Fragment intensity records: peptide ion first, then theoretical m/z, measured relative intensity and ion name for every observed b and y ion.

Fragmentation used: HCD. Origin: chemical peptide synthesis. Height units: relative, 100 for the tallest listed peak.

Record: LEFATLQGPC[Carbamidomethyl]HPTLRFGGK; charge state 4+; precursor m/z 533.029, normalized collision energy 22
629.661 / 100 <y17^3>
243.134 / 67 <b2>
663.840 / 42 <y12^2>
623.654 / 26 <b16^3>
556.959 / 22 <y15^3>
727.870 / 21 <y13^2>
580.638 / 19 <y16^3>
834.936 / 15 <y15^2>
635.330 / 10 <y11^2>
523.277 / 10 <y14^3>
390.202 / 8 <b3>
485.582 / 7 <y13^3>
672.676 / 7 <y18^3>
784.412 / 7 <y14^2>
442.896 / 6 <y12^3>
870.454 / 5 <y16^2>
562.287 / 4 <b5>
438.259 / 3 <y8^2>
574.631 / 3 <b15^3>
461.239 / 3 <b4>
147.113 / 2 <y1>
506.788 / 1 <y9^2>
423.889 / 1 <y11^3>
408.224 / 1 <y4>
261.156 / 1 <y3>

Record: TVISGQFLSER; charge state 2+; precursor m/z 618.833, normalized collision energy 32
923.458 / 100 <y8>
201.123 / 85 <b2>
1036.542 / 75 <y9>
836.426 / 38 <y7>
651.346 / 19 <y5>
391.194 / 14 <y3>
504.278 / 11 <y4>
175.119 / 9 <y1>
779.405 / 8 <y6>
314.207 / 7 <b3>
518.775 / 3 <y9^2>
304.162 / 2 <y2>
401.239 / 2 <b4>
462.233 / 1 <y8^2>
1135.611 / 1 <y10>
568.309 / 1 <y10^2>
390.206 / 1 <y6^2>
733.388 / 1 <b7>
326.177 / 1 <y5^2>
418.717 / 1 <y7^2>
458.261 / 1 <b5>

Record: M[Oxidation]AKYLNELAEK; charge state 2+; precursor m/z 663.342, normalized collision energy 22
979.492 / 100 <b8>
979.509 / 100 <y8>
554.306 / 50 <y9^2>
1179.571 / 39 <b10>
276.155 / 37 <y2>
347.175 / 36 <b3>
219.080 / 32 <b2>
147.113 / 29 <y1>
816.446 / 28 <y7>
1107.604 / 26 <y9>
623.322 / 25 <b5>
510.238 / 25 <b4>
866.408 / 24 <b7>
1050.529 / 23 <b9>
460.277 / 21 <y4>
703.362 / 20 <y6>
490.250 / 11 <b8^2>
490.258 / 11 <y8^2>
590.289 / 8 <b10^2>
433.707 / 8 <b7^2>

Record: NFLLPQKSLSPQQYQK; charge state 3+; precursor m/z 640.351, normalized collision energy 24
716.383 / 100 <y12^2>
772.925 / 39 <y13^2>
375.203 / 37 <b3>
829.467 / 26 <y14^2>
791.405 / 22 <y6>
262.119 / 20 <b2>
147.113 / 19 <y1>
878.437 / 15 <y7>
396.206 / 14 <y6^2>
488.287 / 8 <b4>
439.722 / 7 <y7^2>
1078.553 / 6 <y9>
822.941 / 6 <b14^2>
566.293 / 5 <y4>

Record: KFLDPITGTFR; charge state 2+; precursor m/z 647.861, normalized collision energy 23
791.441 / 100 <y7>
504.282 / 68 <b4>
1166.620 / 29 <y10>
1019.552 / 28 <y9>
906.468 / 21 <y8>
276.171 / 11 <b2>
389.255 / 9 <b3>
583.814 / 5 <y10^2>
581.304 / 4 <y5>
396.224 / 2 <y7^2>
480.257 / 2 <y4>
714.419 / 2 <b6>
175.119 / 2 <y1>
1120.604 / 1 <b10>
815.466 / 1 <b7>
694.388 / 1 <y6>
453.738 / 1 <y8^2>

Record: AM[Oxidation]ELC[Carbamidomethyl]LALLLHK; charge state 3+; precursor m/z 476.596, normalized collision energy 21
605.355 / 100 <y10^2>
694.461 / 49 <y6>
623.424 / 45 <y5>
621.237 / 37 <b5>
510.340 / 31 <y4>
678.873 / 26 <y11^2>
219.080 / 21 <b2>
484.292 / 20 <y8^2>
540.834 / 18 <y9^2>
734.321 / 17 <b6>
347.734 / 16 <y6^2>
397.256 / 15 <y3>
805.358 / 14 <b7>
312.216 / 12 <y5^2>
461.206 / 9 <b4>
807.545 / 9 <y7>
284.172 / 8 <y2>
348.122 / 8 <b3>
147.113 / 7 <y1>
404.276 / 6 <y7^2>
918.442 / 5 <b8>
255.674 / 3 <y4^2>
641.338 / 3 <b11^2>
967.576 / 3 <y8>
1031.526 / 1 <b9>